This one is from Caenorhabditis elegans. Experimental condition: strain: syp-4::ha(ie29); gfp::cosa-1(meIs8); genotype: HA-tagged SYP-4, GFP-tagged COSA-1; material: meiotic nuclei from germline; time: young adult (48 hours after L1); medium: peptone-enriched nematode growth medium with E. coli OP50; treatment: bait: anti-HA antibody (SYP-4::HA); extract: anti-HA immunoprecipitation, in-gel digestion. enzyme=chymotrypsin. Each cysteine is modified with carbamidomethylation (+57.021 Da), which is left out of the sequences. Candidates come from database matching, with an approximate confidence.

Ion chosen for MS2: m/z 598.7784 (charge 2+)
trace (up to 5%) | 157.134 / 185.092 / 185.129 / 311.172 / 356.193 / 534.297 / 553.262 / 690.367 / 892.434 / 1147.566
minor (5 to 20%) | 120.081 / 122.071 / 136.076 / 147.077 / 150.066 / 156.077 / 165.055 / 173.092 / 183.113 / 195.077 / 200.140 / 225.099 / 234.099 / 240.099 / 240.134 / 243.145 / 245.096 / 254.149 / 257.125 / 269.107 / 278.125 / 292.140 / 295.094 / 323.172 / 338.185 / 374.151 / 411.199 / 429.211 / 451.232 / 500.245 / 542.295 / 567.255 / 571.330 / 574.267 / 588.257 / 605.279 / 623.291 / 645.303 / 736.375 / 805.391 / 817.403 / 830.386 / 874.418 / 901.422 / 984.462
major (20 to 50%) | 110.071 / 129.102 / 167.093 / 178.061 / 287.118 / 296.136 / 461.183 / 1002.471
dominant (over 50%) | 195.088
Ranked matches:
* GHTAGQAISSHM [99%]
Formula: C48H77N17O17S
Intensity explained: 58%
Bonds covered: 8 of 11
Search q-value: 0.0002
Protein's organism: Caenorhabditis elegans
Cleavage: one end was not made by the enzyme
Order taken from the database: G1-H2, G5-Q6, H11-M12
Assigned peaks: H immonium 110.071, int(AI-CO) 157.134, a2 167.093, int(TA) 173.092, int(AI) 185.129, b2 195.088, int(SH) 225.099, int(AGQ) 257.125, y2-H2O 269.107, b3-H2O 278.125, y2 287.118, b3 296.136, y3 374.151, y4 461.183, y5 574.267, b7-H2O 605.279, b7 623.291, y6 645.303, b8 736.375, b9-H2O 805.391, y8 830.386, b10-H2O 892.434, y9 901.422, y10-H2O 984.462, y10 1002.471